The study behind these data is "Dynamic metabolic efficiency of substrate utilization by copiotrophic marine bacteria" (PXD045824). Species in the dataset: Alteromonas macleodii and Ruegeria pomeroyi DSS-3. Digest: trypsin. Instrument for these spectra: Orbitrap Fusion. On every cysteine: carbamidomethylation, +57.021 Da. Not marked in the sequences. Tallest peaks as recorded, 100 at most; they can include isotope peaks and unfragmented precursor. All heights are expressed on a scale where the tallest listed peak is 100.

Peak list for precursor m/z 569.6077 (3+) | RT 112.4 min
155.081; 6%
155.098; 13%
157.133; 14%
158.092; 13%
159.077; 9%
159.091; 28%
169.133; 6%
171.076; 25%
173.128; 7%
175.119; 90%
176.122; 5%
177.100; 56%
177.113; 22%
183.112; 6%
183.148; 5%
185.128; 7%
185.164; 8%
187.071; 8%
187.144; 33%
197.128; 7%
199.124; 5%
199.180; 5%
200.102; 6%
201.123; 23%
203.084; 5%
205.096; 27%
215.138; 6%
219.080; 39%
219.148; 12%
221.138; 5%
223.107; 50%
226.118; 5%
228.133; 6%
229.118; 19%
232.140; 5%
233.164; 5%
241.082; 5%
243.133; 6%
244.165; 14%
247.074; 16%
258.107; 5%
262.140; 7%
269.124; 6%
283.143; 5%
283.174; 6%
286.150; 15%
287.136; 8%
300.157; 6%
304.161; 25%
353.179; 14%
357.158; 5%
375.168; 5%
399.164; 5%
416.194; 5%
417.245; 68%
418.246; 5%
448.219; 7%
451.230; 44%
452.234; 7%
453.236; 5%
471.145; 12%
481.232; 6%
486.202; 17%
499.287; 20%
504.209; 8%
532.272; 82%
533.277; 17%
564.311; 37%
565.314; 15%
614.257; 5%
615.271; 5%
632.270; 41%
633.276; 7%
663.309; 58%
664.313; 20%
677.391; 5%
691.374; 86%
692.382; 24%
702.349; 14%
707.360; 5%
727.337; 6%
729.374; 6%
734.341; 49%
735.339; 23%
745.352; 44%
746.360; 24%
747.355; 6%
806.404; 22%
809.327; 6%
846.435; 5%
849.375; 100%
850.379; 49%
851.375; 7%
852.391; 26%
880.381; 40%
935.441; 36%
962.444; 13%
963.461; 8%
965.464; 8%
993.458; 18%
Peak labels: 175.119 -> y1 +R, 304.161 -> y2 +E, 417.245 -> y3 +I, 532.272 -> y4 +D, 663.309 -> y5 +M, 734.341 -> y6 +A, 849.375 -> y7 +D, 247.074 -> b2 +DM, 375.168 -> b3 +K, 504.209 -> b4 +E, 632.270 -> b5 +Q, 745.352 -> b6 +L, 158.092 -> y1-NH3, 286.150 -> y2-H2O, 287.136 -> y2-NH3, 357.158 -> b3-H2O, 486.202 -> b4-H2O, 614.257 -> b5-H2O, 727.337 -> b6-H2O, 219.080 -> a2, 159.077 -> int DA-CO, 187.071 -> int DA, 201.123 -> int LD-CO, 203.084 -> int AM, 215.138 -> int IE-CO, 229.118 -> int LD, 243.133 -> int IE, 258.107 -> int EQ, 300.157 -> int LDA, 499.287 -> int KEQL, 176.122 -> y1 M+1, 418.246 -> y3 M+1, 533.277 -> y4 M+1, 633.276 -> b5 M+1, 664.313 -> y5 M+1, 735.339 -> y6 M+1, 746.360 -> b6 M+1, 850.379 -> y7 M+1, 851.375 -> y7 M+2
Possible peptides:
1. DMKEQLLDAMDIER, probability 99%
Modifications: none
Elemental formula: C70H119N19O26S2
Calculated mass: 1705.8015 Da
Error: -0.1 ppm
Bond coverage: 12 of 13
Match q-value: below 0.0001
Protein's organism: Ruegeria pomeroyi
Measured neutral mass: 1705.801 Da
Residues whose order the peaks leave open: D1-M2